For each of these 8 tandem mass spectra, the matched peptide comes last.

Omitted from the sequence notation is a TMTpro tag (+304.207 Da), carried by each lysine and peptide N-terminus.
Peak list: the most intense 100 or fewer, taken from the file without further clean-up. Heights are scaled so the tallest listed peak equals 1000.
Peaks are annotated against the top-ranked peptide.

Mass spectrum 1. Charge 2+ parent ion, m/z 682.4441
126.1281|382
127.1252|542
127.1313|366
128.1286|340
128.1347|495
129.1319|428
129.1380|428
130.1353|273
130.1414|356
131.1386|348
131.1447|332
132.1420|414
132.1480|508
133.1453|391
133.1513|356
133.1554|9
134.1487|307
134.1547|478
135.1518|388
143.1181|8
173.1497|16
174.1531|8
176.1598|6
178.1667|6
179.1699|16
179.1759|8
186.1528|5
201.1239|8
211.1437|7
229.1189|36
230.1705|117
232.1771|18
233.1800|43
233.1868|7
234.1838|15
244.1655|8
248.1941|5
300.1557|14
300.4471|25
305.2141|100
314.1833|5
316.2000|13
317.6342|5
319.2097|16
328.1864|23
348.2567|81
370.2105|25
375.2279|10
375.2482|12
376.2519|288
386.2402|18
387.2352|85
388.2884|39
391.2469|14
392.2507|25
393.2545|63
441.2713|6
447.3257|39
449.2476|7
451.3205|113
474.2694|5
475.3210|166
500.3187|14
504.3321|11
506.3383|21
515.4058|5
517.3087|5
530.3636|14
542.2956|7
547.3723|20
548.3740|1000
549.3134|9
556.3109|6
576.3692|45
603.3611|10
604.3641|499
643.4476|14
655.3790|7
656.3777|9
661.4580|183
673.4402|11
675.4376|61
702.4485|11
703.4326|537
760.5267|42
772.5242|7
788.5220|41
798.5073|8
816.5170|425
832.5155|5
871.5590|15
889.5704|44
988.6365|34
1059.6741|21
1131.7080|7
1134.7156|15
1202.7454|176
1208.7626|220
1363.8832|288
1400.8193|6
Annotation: y1 (451.3205), y2 (548.3740), y3 (661.4580), y4 (760.5267), y5 (889.5704), y6 (988.6365), b1 (376.2519), b2 (475.3210), b3 (604.3641), b4 (703.4326), b5 (816.5170), y2-H2O (530.3636), y3-H2O (643.4476), y5-H2O (871.5590), b5-H2O (798.5073), a1 (348.2567), a2 (447.3257), a3 (576.3692), a4 (675.4376), a5 (788.5220), parent-H2O++ (673.4402), parent (1363.8832), int VE-CO (201.1239), int LP (211.1437), int VE (229.1189), int VEV (328.1864), int VEVL (441.2713), whole tag (305.2141), reporter ion (126.1281), reporter ion (127.1252), reporter ion (127.1313), reporter ion (128.1286), reporter ion (128.1347), reporter ion (129.1319), reporter ion (129.1380), reporter ion (130.1353), reporter ion (130.1414), reporter ion (131.1386), reporter ion (131.1447), reporter ion (132.1420), reporter ion (132.1480), reporter ion (133.1453), reporter ion (133.1513), reporter ion (133.1554), reporter ion (134.1487), reporter ion (134.1547), reporter ion (135.1518)
Peptide: AVEVLPK (firm, 99%)
Backbone bonds with an ion: 6 of 6
Protein: Gelsolin (GSN, P06396)
Stretches of unproven order: none

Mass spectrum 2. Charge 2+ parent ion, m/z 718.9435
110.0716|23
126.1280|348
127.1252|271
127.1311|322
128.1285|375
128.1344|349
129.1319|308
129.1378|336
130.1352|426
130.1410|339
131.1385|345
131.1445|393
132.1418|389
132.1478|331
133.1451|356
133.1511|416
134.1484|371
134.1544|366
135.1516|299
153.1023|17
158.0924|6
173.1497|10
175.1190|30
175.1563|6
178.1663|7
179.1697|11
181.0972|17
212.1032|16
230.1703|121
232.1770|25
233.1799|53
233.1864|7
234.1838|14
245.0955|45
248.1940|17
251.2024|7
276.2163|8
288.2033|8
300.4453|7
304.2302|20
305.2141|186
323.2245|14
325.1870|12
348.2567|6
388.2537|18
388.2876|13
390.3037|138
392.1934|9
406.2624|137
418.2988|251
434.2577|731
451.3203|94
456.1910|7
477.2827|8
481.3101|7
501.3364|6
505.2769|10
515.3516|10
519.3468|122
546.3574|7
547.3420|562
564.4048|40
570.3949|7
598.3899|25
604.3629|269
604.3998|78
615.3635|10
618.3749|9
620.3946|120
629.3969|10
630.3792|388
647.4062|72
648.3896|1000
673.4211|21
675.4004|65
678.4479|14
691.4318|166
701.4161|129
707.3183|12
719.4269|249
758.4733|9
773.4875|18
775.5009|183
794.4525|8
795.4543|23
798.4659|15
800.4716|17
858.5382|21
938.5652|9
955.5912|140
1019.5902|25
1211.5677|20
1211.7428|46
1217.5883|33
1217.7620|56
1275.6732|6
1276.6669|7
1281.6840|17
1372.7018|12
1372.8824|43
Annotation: y1 (451.3203), y2 (564.4048), y3 (678.4479), y4 (775.5009), y4++ (388.2537), y6 (1019.5902), b1 (418.2988), b2 (515.3516), y4-NH3 (758.4733), y5-CH4SO (858.5382), y6-CH4SO (955.5912), b3-CH4SO (598.3899), a1 (390.3037), whole tag (305.2141), reporter ion (126.1280), reporter ion (127.1252), reporter ion (127.1311), reporter ion (128.1285), reporter ion (128.1344), reporter ion (129.1319), reporter ion (129.1378), reporter ion (130.1352), reporter ion (130.1410), reporter ion (131.1385), reporter ion (131.1445), reporter ion (132.1418), reporter ion (132.1478), reporter ion (133.1451), reporter ion (133.1511), reporter ion (134.1484), reporter ion (134.1544), reporter ion (135.1516)
Peptide: LPM(ox)PNLK (good, 90%)
Backbone bonds with an ion: 6 of 6
Protein: Methanethiol oxidase (SELENBP1, Q13228)
Stretches of unproven order: none

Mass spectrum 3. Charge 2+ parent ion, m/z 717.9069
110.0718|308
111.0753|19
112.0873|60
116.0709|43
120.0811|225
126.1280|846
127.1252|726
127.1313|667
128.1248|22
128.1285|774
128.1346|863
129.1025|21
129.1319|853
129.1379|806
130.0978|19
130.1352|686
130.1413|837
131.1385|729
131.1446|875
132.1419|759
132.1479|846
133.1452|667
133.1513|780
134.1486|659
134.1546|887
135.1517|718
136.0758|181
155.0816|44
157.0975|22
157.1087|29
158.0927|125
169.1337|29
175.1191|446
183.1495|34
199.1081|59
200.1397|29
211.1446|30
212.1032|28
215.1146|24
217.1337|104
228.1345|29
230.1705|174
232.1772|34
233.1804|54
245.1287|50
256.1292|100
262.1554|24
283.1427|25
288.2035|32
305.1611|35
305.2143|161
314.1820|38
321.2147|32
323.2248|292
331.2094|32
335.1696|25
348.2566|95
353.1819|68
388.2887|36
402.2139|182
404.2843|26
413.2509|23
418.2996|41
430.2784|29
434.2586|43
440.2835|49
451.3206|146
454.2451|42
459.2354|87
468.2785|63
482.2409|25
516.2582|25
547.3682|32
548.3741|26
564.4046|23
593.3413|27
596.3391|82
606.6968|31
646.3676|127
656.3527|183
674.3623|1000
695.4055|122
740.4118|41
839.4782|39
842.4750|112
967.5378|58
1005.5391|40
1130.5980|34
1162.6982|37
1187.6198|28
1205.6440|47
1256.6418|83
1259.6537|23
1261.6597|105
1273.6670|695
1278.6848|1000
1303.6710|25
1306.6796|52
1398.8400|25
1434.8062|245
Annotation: y1 (175.1191), y3 (331.2094), y4 (430.2784), y5 (593.3413), y6 (740.4118), y7 (839.4782), y8 (967.5378), b1 (468.2785), b2 (596.3391), b3 (695.4055), b4 (842.4750), b5 (1005.5391), y1-H2O (157.1087), y1-NH3 (158.0927), y3-NH3 (314.1820), y4-NH3 (413.2509), a1 (440.2835), parent (1434.8062), immonium R-NH3 (112.0873), immonium F (120.0811), immonium Y (136.0758), whole tag (305.2143), reporter ion (126.1280), reporter ion (127.1252), reporter ion (127.1313), reporter ion (128.1248), reporter ion (128.1285), reporter ion (128.1346), reporter ion (129.1319), reporter ion (129.1379), reporter ion (130.1352), reporter ion (130.1413), reporter ion (131.1385), reporter ion (131.1446), reporter ion (132.1419), reporter ion (132.1479), reporter ion (133.1452), reporter ion (133.1513), reporter ion (134.1486), reporter ion (134.1546), reporter ion (135.1517)
Peptide: YQVFYVGVR (firm, 99%)
Backbone bonds with an ion: 7 of 8
Protein: Sarcospan (SSPN, Q14714)
Stretches of unproven order: G7-V8

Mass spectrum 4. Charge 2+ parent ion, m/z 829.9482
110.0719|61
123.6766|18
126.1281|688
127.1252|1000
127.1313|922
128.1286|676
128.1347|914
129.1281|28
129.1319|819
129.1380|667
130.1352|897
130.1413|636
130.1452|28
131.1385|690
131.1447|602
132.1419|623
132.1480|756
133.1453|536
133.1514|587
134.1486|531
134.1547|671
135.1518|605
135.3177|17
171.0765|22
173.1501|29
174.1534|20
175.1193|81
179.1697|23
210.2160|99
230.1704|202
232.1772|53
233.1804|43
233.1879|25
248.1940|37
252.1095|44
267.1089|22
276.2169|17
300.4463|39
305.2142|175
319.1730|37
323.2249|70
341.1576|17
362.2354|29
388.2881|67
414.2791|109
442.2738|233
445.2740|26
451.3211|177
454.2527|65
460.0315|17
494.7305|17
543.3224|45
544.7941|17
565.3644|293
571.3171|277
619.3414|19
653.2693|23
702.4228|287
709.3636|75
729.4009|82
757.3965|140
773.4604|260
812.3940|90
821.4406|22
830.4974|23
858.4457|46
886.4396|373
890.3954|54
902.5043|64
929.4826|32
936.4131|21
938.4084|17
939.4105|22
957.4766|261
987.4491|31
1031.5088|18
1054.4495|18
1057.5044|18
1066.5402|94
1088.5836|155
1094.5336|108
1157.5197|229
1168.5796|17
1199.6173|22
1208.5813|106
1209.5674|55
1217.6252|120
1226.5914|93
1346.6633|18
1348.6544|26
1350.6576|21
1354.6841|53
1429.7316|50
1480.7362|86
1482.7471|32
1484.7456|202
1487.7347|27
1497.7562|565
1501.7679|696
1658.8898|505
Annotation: y1 (451.3211), y2 (565.3644), y3 (702.4228), y4 (773.4604), y5 (902.5043), y6 (1088.5836), y6++ (544.7941), y7 (1217.6252), b1 (442.2738), b2 (571.3171), b3 (757.3965), b4 (886.4396), b5 (957.4766), b6 (1094.5336), b7 (1208.5813), y7-H2O (1199.6173), a1 (414.2791), a2 (543.3224), a3 (729.4009), a4 (858.4457), a5 (929.4826), a6 (1066.5402), parent-NH3++ (821.4406), parent (1658.8898), int HN (252.1095), immonium H (110.0719), whole tag (305.2142), reporter ion (126.1281), reporter ion (127.1252), reporter ion (127.1313), reporter ion (128.1286), reporter ion (128.1347), reporter ion (129.1281), reporter ion (129.1319), reporter ion (129.1380), reporter ion (130.1352), reporter ion (130.1413), reporter ion (130.1452), reporter ion (131.1385), reporter ion (131.1447), reporter ion (132.1419), reporter ion (132.1480), reporter ion (133.1453), reporter ion (133.1514), reporter ion (134.1486), reporter ion (134.1547), reporter ion (135.1518)
Peptide: HEWEAHNK (firm, 99%)
Backbone bonds with an ion: 7 of 7
Protein: Spectrin beta chain, non-erythrocytic 1 (SPTBN1, Q01082)
Stretches of unproven order: none

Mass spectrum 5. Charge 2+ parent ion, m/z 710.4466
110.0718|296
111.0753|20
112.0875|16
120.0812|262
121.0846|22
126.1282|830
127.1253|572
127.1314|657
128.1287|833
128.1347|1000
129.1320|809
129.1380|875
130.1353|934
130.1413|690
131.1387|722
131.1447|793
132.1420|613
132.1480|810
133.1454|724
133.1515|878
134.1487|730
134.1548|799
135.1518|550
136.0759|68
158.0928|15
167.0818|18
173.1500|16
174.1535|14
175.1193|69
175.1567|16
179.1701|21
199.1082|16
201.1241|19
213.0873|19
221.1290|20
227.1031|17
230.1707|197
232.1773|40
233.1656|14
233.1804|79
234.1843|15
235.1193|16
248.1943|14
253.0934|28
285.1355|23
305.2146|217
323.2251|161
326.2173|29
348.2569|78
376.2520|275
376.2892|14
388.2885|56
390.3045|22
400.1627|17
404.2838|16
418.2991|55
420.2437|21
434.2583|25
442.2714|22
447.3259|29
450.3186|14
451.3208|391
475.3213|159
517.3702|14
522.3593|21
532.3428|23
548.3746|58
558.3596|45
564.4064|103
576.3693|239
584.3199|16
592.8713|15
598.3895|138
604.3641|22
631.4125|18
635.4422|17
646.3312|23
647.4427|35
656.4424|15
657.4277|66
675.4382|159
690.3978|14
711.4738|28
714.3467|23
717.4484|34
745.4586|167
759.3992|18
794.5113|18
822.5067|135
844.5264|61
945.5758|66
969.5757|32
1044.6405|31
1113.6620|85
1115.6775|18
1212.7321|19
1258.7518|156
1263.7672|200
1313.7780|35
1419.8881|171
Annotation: y1 (451.3208), y2 (598.3895), y3 (745.4586), y4 (844.5264), y5 (945.5758), y6 (1044.6405), b1 (376.2520), b2 (475.3213), b3 (576.3693), b4 (675.4382), b5 (822.5067), b6 (969.5757), b3-H2O (558.3596), b4-H2O (657.4277), a1 (348.2569), a2 (447.3259), a3 (548.3746), a4 (647.4427), a5 (794.5113), parent (1419.8881), int VT (201.1241), immonium F (120.0812), whole tag (305.2146), reporter ion (126.1282), reporter ion (127.1253), reporter ion (127.1314), reporter ion (128.1287), reporter ion (128.1347), reporter ion (129.1320), reporter ion (129.1380), reporter ion (130.1353), reporter ion (130.1413), reporter ion (131.1387), reporter ion (131.1447), reporter ion (132.1420), reporter ion (132.1480), reporter ion (133.1454), reporter ion (133.1515), reporter ion (134.1487), reporter ion (134.1548), reporter ion (135.1518), immonium F isotope (121.0846)
Peptide: AVTVFFK (firm, 99%)
Backbone bonds with an ion: 6 of 6
Protein: Monocarboxylate transporter 2 (SLC16A7, O60669)
Stretches of unproven order: none

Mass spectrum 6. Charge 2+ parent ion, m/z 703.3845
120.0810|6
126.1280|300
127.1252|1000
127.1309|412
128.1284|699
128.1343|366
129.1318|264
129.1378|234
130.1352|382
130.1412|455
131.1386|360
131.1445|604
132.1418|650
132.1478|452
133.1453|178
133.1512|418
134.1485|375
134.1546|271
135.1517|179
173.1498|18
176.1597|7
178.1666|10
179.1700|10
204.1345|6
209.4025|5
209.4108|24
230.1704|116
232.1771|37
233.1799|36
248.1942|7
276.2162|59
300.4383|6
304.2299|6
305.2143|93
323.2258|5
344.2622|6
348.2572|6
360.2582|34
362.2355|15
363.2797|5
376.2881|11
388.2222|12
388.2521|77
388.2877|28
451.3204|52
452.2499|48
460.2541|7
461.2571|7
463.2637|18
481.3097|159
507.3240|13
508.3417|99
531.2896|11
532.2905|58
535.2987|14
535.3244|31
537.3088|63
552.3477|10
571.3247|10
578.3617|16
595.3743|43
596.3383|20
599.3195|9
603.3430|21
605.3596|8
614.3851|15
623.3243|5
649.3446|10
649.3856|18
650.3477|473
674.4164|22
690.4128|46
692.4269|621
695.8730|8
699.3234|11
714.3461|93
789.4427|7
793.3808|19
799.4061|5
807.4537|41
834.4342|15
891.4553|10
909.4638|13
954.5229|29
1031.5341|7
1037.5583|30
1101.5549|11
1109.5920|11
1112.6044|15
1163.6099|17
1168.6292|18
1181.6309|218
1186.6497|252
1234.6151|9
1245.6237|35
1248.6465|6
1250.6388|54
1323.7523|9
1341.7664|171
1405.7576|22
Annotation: y1 (451.3204), y2 (508.3417), y3 (595.3743), y4 (692.4269), y5 (807.4537), y6 (954.5229), b1 (452.2499), b2 (599.3195), b3 (714.3461), y4-H2O (674.4164), y5-H2O (789.4427), b2-CH4SO (535.3244), b3-CH4SO (650.3477), b4-H2O (793.3808), b5-CH4SO (834.4342), b6-CH4SO (891.4553), a2 (571.3247), parent (1405.7576), immonium F (120.0810), whole tag (305.2143), reporter ion (126.1280), reporter ion (127.1252), reporter ion (127.1309), reporter ion (128.1284), reporter ion (128.1343), reporter ion (129.1318), reporter ion (129.1378), reporter ion (130.1352), reporter ion (130.1412), reporter ion (131.1386), reporter ion (131.1445), reporter ion (132.1418), reporter ion (132.1478), reporter ion (133.1453), reporter ion (133.1512), reporter ion (134.1485), reporter ion (134.1546), reporter ion (135.1517)
Peptide: M(ox)FDPSGK (firm, 99%)
Backbone bonds with an ion: 6 of 6
Protein: Myosin regulatory light chain 2, atrial isoform (MYL7, Q01449)
Stretches of unproven order: none

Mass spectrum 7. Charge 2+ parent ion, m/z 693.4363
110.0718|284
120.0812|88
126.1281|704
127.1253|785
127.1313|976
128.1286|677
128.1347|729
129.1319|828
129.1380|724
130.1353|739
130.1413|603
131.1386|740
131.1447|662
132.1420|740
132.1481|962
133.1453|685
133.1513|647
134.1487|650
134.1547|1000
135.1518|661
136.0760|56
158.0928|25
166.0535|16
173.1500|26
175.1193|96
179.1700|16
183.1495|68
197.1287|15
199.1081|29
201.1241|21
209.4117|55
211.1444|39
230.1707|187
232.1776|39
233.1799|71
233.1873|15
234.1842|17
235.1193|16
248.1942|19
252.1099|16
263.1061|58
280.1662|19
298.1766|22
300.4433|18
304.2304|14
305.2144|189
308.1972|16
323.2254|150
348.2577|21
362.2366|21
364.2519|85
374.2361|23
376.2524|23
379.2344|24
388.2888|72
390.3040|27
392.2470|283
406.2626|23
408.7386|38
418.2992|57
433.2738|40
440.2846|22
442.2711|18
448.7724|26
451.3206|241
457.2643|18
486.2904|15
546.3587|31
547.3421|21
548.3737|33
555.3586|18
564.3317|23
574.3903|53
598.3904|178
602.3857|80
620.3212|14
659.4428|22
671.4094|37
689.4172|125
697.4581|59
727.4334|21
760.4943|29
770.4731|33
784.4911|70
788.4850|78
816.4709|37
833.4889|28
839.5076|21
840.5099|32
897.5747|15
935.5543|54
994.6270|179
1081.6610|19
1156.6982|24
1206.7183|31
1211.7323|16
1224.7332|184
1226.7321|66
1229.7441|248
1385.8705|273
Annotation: y1 (451.3206), y2 (598.3904), y3 (697.4581), y4 (784.4911), y5 (897.5747), y6 (994.6270), b1 (392.2470), b3 (602.3857), b4 (689.4172), b5 (788.4850), b6 (935.5543), y5-H2O++ (440.2846), b4-H2O (671.4094), b5-H2O (770.4731), a1 (364.2519), a3 (574.3903), a5 (760.4943), parent (1385.8705), int PLS-H2O (280.1662), int PLS (298.1766), immonium F (120.0812), whole tag (305.2144), reporter ion (126.1281), reporter ion (127.1253), reporter ion (127.1313), reporter ion (128.1286), reporter ion (128.1347), reporter ion (129.1319), reporter ion (129.1380), reporter ion (130.1353), reporter ion (130.1413), reporter ion (131.1386), reporter ion (131.1447), reporter ion (132.1420), reporter ion (132.1481), reporter ion (133.1453), reporter ion (133.1513), reporter ion (134.1487), reporter ion (134.1547), reporter ion (135.1518)
Peptide: SPLSVFK (firm, 99%)
Backbone bonds with an ion: 6 of 6
Protein: Peptidyl-glycine alpha-amidating monooxygenase (PAM, P19021)
Stretches of unproven order: none

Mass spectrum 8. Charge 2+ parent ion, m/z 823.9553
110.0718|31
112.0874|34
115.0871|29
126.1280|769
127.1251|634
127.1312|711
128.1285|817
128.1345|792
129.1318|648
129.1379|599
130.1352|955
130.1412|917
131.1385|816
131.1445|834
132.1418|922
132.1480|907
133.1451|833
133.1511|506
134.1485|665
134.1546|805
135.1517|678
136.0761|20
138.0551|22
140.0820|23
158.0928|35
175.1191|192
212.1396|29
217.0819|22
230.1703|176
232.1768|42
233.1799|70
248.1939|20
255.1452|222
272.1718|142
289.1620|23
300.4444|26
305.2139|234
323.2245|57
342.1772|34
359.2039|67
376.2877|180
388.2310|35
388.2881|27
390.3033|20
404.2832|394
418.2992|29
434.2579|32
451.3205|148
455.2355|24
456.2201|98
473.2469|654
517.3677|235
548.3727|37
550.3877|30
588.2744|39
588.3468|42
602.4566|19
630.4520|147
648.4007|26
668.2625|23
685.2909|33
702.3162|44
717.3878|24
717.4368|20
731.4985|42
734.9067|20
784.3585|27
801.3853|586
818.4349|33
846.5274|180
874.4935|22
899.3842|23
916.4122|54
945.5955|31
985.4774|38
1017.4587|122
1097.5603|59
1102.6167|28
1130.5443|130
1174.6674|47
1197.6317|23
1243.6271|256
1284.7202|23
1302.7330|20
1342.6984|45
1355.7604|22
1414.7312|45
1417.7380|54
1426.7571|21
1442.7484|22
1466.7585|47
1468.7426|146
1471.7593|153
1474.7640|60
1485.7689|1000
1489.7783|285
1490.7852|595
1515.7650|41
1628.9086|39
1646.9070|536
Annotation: y1 (175.1191), y2 (272.1718), y3 (359.2039), y4 (473.2469), y5 (588.2744), y6 (702.3162), y7 (801.3853), y8 (916.4122), y9 (1017.4587), y10 (1130.5443), y11 (1243.6271), b1 (404.2832), b2 (517.3677), b3 (630.4520), b4 (731.4985), b5 (846.5274), b6 (945.5955), b8 (1174.6674), y1-NH3 (158.0928), y2-NH3 (255.1452), y3-NH3 (342.1772), y4-H2O (455.2355), y4-NH3 (456.2201), y6-NH3 (685.2909), y7-NH3 (784.3585), y8-NH3 (899.3842), a1 (376.2877), a3 (602.4566), parent (1646.9070), int TD (217.0819), immonium R-NH3 (112.0874), whole tag (305.2139), reporter ion (126.1280), reporter ion (127.1251), reporter ion (127.1312), reporter ion (128.1285), reporter ion (128.1345), reporter ion (129.1318), reporter ion (129.1379), reporter ion (130.1352), reporter ion (130.1412), reporter ion (131.1385), reporter ion (131.1445), reporter ion (132.1418), reporter ion (132.1480), reporter ion (133.1451), reporter ion (133.1511), reporter ion (134.1485), reporter ion (134.1546), reporter ion (135.1517)
Peptide: VLITDVNDNSPR (firm, 99%)
Backbone bonds with an ion: 11 of 11
Protein: Protocadherin-7 (PCDH7, O60245)
Stretches of unproven order: none

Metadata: The sample derives from Homo sapiens. Digestion: trypsin. Instrument used: Q Exactive HF-X. Where isotope peaks gave a fragment's charge, it was converted to its singly charged m/z.